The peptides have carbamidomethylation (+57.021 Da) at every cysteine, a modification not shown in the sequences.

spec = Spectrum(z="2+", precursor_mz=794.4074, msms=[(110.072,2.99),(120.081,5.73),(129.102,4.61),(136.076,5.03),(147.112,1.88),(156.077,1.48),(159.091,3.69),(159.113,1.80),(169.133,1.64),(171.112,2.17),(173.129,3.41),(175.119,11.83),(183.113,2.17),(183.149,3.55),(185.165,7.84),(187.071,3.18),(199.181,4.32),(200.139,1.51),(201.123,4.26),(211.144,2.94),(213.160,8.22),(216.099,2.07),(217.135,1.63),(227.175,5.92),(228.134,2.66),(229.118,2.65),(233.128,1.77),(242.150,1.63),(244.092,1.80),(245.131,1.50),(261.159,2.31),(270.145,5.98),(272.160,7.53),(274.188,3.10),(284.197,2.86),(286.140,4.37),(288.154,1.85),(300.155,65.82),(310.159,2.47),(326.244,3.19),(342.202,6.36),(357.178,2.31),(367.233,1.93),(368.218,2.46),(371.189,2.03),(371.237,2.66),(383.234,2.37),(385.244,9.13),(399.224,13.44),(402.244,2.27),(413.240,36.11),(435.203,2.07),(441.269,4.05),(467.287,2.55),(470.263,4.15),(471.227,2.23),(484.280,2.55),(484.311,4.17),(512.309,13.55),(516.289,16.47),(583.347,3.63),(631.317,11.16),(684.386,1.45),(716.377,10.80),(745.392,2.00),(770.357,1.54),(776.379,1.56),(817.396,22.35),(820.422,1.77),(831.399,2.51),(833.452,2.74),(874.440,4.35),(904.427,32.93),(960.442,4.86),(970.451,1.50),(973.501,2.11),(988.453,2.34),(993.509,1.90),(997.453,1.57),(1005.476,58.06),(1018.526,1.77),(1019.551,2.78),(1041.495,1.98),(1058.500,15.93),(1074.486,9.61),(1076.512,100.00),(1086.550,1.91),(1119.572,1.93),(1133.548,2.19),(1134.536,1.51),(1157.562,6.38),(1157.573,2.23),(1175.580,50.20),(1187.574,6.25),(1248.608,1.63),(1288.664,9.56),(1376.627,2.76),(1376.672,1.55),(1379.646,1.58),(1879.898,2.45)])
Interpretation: ADILVATSWDNQVR (99%)
Elemental formula: C69H110N20O23
Theoretical neutral mass: 1586.8053 Da
Intensity explained: 74%
Protein match: Protein RAE1 (RAE1, Q38942)
Position in protein: 37-50
Taxon: Arabidopsis thaliana
Neutral mass: 1586.800 Da
Residues the ladder does not order: A1-D2
Assigned peaks: {"159.091": "Imm-W", "171.112": "internal-VA", "175.119": "y1", "185.165": "internal-LV-CO", "187.071": "b2", "199.181": "internal-IL-CO", "200.139": "internal-QV-CO", "201.123": "internal-DI-CO", "213.160": "internal-LV", "227.175": "internal-IL", "228.134": "internal-QV", "229.118": "internal-DI", "272.160": "a3", "274.188": "y2", "284.197": "internal-LVA", "300.155": "b3", "326.244": "internal-ILV", "342.202": "internal-DIL", "385.244": "a4", "402.244": "y3", "413.240": "b4", "441.269": "internal-DILV", "484.311": "a5", "512.309": "b5", "516.289": "y4", "583.347": "b6", "631.317": "y5", "684.386": "b7", "817.396": "y6", "904.427": "y7", "988.453": "y8-NH3", "1005.476": "y8", "1058.500": "y9-H2O", "1076.512": "y9", "1157.573": "y10-H2O", "1175.580": "y10", "1288.664": "y11"}

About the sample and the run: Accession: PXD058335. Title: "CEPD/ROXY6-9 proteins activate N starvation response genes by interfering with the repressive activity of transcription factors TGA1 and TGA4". Source organism: Arabidopsis thaliana. Sample conditions: strain: Col-0; material: root; treatment: biotin 150 µM, 1 h; extract: streptavidin pull-down of biotinylated proteins. The digesting enzyme was trypsin. Acquired on Q Exactive HF. Fragments with a clear isotope pattern were recalculated as singly charged ions.